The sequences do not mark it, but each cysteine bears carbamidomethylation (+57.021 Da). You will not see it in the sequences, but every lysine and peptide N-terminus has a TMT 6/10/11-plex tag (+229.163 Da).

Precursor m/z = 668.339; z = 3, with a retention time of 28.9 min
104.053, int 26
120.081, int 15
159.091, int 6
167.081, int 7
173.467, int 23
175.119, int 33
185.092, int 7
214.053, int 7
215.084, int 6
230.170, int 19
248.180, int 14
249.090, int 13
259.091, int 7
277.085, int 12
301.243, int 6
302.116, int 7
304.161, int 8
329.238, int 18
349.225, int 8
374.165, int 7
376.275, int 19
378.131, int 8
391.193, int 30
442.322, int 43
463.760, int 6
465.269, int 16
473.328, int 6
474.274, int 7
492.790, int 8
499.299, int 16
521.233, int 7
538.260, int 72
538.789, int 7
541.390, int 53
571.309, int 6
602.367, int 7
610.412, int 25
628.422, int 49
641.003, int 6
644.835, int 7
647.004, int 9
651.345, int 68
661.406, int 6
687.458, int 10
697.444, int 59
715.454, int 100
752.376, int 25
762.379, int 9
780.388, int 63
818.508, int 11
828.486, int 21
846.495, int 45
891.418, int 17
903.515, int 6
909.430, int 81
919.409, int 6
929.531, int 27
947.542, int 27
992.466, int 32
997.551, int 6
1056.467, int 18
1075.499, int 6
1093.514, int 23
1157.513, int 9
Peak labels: 104.053 is M immonium; 120.081 is F immonium; 175.119 is y1; 230.170 is cleaved tag; 249.090 is internal TM(+15.99); 259.091 is internal EE; 277.085 is internal M(+15.99)E; 301.243 is a1; 304.161 is y2; 329.238 is b1; 374.165 is y3-NH3; 378.131 is internal TM(+15.99)E; 391.193 is y3; 442.322 is b2; 521.233 is y4-NH3; 538.260 is y4; 541.390 is b3; 610.412 is b4-H2O; 628.422 is b4; 647.004 is precursor-CH4SO+++; 651.345 is y5; 687.458 is a5; 697.444 is b5-H2O; 715.454 is b5; 762.379 is y6-H2O; 780.388 is y6; 828.486 is b6-H2O; 846.495 is b6; 891.418 is y7-H2O; 909.430 is y7; 929.531 is b7-H2O; 947.542 is b7; 992.466 is y8-CH4SO; 1056.467 is y8; 1093.514 is y9-CH4SO; 1157.513 is y9
Shortlist:
1. VLVSSMTM(+15.99)EEIFSER [firm, 99%]
Calculated monoisotopic mass: 2001.9954 Da; Matched intensity: 80%; Organism: Chaetomium thermophilum; Order taken from the database: none

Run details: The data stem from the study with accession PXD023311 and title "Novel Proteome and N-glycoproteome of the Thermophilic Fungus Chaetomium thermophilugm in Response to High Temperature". The biological material was derived from Thermochaetoides thermophila. The digest was prepared with trypsin. The instrument was Q Exactive Plus, and the fragmentation method was HCD.